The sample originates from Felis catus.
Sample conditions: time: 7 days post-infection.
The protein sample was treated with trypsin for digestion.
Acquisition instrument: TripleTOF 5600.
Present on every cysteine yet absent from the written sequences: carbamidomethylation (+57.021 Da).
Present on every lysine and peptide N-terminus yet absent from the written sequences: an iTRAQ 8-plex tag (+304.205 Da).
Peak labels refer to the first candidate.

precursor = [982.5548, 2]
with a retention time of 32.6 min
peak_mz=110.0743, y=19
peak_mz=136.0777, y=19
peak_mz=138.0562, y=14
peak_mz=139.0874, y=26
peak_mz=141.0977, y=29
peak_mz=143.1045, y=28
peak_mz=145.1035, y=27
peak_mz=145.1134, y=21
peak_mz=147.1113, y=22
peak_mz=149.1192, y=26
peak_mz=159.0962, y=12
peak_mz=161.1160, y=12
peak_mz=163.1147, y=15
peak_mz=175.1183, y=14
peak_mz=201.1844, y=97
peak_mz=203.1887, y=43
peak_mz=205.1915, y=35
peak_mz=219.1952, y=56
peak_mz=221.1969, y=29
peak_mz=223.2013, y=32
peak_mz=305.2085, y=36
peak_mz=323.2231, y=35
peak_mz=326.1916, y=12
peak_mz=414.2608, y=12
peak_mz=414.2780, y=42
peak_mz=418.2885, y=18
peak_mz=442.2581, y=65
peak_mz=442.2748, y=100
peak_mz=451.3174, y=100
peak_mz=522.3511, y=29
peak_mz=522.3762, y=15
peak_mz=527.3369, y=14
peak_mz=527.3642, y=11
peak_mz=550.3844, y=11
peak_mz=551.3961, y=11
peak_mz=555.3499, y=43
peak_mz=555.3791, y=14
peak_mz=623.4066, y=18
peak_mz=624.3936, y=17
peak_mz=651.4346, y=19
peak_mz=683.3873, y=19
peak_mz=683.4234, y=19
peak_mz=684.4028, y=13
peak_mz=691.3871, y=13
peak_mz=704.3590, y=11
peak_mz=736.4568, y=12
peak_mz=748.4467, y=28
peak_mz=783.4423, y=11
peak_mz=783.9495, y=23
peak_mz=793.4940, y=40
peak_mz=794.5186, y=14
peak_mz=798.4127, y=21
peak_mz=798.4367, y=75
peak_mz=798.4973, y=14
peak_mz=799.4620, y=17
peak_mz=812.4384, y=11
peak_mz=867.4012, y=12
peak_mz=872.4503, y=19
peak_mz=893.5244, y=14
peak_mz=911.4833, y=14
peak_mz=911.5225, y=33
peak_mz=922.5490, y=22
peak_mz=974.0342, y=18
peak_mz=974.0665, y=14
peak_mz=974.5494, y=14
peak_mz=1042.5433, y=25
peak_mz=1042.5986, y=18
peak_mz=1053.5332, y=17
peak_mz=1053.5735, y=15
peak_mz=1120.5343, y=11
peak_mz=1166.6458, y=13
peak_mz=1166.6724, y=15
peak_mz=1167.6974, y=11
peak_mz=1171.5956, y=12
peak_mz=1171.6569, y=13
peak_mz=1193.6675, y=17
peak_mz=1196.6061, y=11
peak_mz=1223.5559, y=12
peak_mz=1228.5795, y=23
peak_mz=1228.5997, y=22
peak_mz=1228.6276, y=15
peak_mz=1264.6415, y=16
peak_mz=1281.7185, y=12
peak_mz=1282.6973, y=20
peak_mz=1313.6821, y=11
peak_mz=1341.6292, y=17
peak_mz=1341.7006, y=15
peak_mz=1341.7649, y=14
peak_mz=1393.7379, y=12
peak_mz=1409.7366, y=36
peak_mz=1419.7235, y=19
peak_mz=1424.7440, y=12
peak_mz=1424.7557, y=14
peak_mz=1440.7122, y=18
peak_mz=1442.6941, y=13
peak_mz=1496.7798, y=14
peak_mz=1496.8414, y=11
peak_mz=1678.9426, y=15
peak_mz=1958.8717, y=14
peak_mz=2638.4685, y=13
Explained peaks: y1 +K 451.32 | y2 +A 522.35 | y3 +T 623.41 | y5 +GL 793.49 | y6 +E 922.55 | y7 +M 1053.57 | y8 +L 1166.67 | y9 +D 1281.72 | y10 +Q 1409.74 | b1 +H 442.27 | b2 +L 555.35 | b3 +Q 683.42 | b4 +D 798.44 | b5 +L 911.52 | b7 +ME 1171.60 | b8 +G 1228.63 | b9 +L 1341.70 | b5-H2O 893.52 | b10-H2O 1424.76 | b11-NH3 1496.78 | a1 414.28 | a2 527.36 | prec-NH3^2+ 974.03
Putative peptide: HLQDLMEGLTAK
Estimated probability: 0.99
Other contenders: none in contention
Formula: C72[13C]14H146N22[15N]2O25S
Error: -3.6 ppm
Explained intensity: 32%
Cleavages seen: 11 of 11
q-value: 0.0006
Protein match: DNA topoisomerase I (TOP1, A0ABI7ZFF4)
Protein positions: 578-589
Neutral mass: 1963.095 Da
Residues the ladder does not order: none